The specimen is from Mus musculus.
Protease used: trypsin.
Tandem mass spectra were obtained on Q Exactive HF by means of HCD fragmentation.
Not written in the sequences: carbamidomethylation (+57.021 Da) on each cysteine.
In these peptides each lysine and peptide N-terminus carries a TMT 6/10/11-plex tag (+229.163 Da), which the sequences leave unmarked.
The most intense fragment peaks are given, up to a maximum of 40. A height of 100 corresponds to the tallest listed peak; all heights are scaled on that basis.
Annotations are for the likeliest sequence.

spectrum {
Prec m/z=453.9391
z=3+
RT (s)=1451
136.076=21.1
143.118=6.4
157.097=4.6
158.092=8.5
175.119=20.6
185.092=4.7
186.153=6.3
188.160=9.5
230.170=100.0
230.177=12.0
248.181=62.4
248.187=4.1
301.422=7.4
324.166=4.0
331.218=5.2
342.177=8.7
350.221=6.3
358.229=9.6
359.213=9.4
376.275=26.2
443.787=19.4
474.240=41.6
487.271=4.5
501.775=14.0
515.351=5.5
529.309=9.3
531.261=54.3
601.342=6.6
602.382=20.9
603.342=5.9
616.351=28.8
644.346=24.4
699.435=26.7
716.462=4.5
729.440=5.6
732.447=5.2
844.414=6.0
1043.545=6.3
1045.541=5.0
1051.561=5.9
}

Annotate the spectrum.
376.275: y1+
716.462: y4+
443.787: y6++
359.213: b1+
474.240: b2+
531.261: b3+
644.346: b4+
515.351: y2-NH3+
602.382: y3-NH3+
699.435: y4-NH3+
350.221: y4-NH3++
331.218: a1+
616.351: a4+
230.170: cleaved tag

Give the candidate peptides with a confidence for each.
EDGIPSRK
Est. probability: 0.98